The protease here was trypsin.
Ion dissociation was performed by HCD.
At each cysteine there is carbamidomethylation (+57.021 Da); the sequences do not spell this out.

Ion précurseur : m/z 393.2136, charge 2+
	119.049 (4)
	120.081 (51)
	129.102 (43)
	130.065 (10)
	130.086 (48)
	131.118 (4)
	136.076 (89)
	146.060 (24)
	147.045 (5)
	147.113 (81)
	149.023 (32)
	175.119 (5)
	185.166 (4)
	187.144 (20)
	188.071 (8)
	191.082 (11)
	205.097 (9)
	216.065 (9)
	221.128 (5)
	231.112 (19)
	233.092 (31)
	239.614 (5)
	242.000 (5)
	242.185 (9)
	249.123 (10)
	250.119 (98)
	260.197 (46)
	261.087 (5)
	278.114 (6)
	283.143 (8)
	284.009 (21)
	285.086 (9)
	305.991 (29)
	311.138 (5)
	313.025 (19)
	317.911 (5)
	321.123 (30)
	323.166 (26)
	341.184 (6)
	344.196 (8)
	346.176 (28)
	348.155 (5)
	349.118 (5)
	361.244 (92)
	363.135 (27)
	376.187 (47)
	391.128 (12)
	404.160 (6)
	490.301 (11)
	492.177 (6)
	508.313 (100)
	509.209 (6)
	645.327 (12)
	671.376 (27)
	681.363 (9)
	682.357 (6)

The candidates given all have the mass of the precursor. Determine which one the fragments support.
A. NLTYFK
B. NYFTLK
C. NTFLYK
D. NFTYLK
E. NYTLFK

B; NYFTLK.

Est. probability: 99%
Ions assigned:
mz,ion
120.08,imm(F)
129.10,y1-H2O
130.09,y1-NH3
136.08,imm(Y)
147.11,y1
221.13,internal FT-CO
231.11,internal FT-H2O
242.19,y2-H2O
249.12,internal FT
250.12,a2
260.20,y2
261.09,b2-NH3
278.11,b2
283.14,internal YF-CO
311.14,internal YF
361.24,y3
490.30,y4-H2O
508.31,y4
671.38,y5